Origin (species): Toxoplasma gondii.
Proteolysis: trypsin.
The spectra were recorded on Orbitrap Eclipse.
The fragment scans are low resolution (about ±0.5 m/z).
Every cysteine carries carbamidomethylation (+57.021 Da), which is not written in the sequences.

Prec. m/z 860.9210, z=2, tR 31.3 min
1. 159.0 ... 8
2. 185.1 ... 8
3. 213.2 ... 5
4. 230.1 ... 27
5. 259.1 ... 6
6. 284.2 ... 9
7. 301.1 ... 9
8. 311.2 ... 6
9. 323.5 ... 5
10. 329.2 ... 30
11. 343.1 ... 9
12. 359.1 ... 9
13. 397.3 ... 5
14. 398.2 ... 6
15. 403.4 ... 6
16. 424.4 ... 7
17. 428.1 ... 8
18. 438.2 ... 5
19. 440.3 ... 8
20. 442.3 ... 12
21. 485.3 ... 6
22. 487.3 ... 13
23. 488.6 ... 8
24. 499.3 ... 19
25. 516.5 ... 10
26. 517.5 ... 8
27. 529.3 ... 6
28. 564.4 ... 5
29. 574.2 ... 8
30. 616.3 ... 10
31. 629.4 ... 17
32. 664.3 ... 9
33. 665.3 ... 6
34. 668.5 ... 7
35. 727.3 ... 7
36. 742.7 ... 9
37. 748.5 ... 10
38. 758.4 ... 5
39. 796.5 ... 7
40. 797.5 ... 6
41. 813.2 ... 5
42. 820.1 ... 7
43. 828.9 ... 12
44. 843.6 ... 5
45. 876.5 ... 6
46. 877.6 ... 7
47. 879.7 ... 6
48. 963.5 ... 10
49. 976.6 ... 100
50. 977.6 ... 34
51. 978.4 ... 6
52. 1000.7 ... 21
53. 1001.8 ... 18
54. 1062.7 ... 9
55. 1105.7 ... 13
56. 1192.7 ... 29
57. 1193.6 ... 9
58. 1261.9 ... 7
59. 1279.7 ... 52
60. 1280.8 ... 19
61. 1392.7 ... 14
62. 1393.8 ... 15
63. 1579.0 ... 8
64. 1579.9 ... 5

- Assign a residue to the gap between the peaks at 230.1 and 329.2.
  For a gap of 99.1, the match is valine (V), with residue mass 99.1.

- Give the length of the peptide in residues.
  It contains 18 residues.

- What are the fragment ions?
  403.4 y3, 664.3 y6, 440.3 y9^2, 976.6 y10, 1105.7 y11, 1192.7 y12, 1279.7 y13, 1392.7 y14, 159.0 b2, 230.1 b3, 329.2 b4, 442.3 b5, 529.3 b6, 616.3 b7, 311.2 b4-18, 424.4 b5-18, 727.3 b8-18, 301.1 a4, 977.6 y10 M+1, 1193.6 y12 M+1, 1280.8 y13 M+1, 1393.8 y14 M+1

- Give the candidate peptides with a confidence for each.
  {"SAAVLSSEPSGASSSEVR": "99%"}

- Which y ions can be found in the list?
  y3, y6, y9, y10, y11, y12, y13 and y14.

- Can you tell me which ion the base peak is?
  The peak at m/z 976.6 is the ion y10, which here means the last 10 residues (PSGASSSEVR), charge 1+.

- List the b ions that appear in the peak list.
  b2, b3, b4, b5, b6 and b7.

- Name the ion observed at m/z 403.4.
  Ion: y3. m/z: 403.4. Corresponds to the last 3 residues (EVR), charge 1+.